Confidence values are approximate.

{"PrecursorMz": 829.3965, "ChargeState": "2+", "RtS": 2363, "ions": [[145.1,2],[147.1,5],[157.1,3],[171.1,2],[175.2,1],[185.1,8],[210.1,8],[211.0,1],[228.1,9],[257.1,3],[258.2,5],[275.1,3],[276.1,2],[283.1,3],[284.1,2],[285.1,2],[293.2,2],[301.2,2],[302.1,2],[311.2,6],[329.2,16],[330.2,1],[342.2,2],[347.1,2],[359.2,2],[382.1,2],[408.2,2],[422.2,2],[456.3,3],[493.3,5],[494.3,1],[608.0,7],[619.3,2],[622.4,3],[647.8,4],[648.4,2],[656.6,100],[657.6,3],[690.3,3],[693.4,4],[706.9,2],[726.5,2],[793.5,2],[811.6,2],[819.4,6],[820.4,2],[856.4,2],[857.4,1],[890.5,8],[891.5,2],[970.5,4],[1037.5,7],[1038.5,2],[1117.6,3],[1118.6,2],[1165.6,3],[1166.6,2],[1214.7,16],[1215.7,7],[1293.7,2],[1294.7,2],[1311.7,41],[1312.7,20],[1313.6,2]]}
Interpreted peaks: 145.1 b2; 147.1 y1; 228.1 b3-H2O; 258.2 y2-NH3; 275.1 y2; 329.2 b4-H2O; 422.2 y3; 493.3 y4; 494.3 y4 M+1; 608.0 y10^2+; 622.4 y5; 656.6 y11^2+; 693.4 y6; 856.4 y7; 857.4 y7 M+1; 970.5 y8; 1117.6 y9; 1118.6 y9 M+1; 1165.6 b11; 1166.6 b11 M+1; 1214.7 y10; 1215.7 y10 M+1; 1293.7 y11-H2O; 1294.7 y11-NH3; 1311.7 y11; 1312.7 y11 M+1
Proposed sequence: GSTTPPFNYAEAFQK (confidence 0.99)
Chemical formula: C76H108N18O24; Calculated monoisotopic mass: 1656.7784 Da; Precursor mass error: +0.0 ppm; Bonds covered: 12 of 14; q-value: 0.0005; From protein: cellulase (Ccel_0735, B8I7V7); Location: 32-46; Measured neutral mass: 1656.778 Da; Cleavage: one end was not made by the enzyme

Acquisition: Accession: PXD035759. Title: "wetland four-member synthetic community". Recorded for this sample: organism: Ruminiclostridium cellulolyticum + Desulfovibrio vulgaris + Methanospirillum hungatei + Methanosaeta concilii; strain: H10 + Hildenborough + JF-1 + GP6; material: cells (quad-culture cell pellet); medium: modified VM medium with 10 g/L cellulose. Proteins were cut into peptides with trypsin. Spectra from LTQ Orbitrap Elite, fragmentation method HCD. The fragment scans are low resolution (about ±0.5 m/z).